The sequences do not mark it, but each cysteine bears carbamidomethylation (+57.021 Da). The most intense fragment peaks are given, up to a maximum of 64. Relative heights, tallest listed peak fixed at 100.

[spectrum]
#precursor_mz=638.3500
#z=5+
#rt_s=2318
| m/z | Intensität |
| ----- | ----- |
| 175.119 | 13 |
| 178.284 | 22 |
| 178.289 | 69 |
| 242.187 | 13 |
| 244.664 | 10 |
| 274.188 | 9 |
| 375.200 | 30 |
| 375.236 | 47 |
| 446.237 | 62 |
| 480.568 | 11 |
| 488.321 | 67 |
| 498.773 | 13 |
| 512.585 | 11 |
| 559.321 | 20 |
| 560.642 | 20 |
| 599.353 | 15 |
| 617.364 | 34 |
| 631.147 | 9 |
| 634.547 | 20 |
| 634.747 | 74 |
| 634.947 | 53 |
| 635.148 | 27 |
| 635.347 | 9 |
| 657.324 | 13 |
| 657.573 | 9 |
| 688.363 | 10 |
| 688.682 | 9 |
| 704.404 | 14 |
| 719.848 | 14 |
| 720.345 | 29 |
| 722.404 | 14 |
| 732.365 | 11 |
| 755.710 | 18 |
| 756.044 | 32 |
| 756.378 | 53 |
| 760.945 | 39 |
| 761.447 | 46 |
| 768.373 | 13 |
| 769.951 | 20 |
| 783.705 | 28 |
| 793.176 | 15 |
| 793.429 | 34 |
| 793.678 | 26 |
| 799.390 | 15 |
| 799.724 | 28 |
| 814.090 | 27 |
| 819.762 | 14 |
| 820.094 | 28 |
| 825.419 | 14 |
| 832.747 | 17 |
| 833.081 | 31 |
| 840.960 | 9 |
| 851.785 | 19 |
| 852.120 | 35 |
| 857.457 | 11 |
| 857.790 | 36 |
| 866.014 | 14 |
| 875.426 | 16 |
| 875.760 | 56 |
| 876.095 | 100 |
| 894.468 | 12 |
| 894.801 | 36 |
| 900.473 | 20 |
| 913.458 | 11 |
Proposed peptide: [Gln->pyro-Glu]-QPEVKEEKPEFDPILLRPVDDLELTVR
Assignment confidence: good, 90%
Next best: none in contention
PTMs: cyclisation to pyroglutamate on the N-terminus
Formula: C144H231N35O46
Monoisotopic mass: 3186.6812 Da
Error: +10.1 ppm
Matched intensity: 36%
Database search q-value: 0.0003
Taxon: Escherichia coli
Observed mass: 3186.714 Da
Residues whose order the peaks leave open: Q1-D12, P13-I14, L15-D21
Annotation:
175.119,y1 +R
274.188,y2 +V
375.236,y3 +T
488.321,y4 +L
244.664,y4++
617.364,y5 +E
769.951,y13++
720.345,b12++
480.568,b12+++
820.094,b21+++
857.790,b22+++ +L
599.353,y5-H2O
704.404,y12-H2O++
760.945,y13-H2O++
866.014,y15-H2O++
634.747,prec-H2O^5
634.947,prec-NH3^5
635.148,prec-NH3^5 isotope
635.347,prec-NH3^5 2nd isotope
761.447,y13-H2O++ isotope
Likely also present: AVHIMGLLSAGGVHSHEDHIMAMVELAAER/5 at m/z 637.12, with y3 375.200, y4 446.237, y5 559.321, y6 688.363, b7 722.404

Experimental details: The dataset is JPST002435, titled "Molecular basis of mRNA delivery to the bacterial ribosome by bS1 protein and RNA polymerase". Species of origin: Escherichia coli. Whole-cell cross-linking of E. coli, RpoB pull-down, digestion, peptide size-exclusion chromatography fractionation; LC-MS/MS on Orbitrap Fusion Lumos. Cleaved with trypsin. Mass spectrometer Orbitrap Fusion Lumos, fragmentation HCD.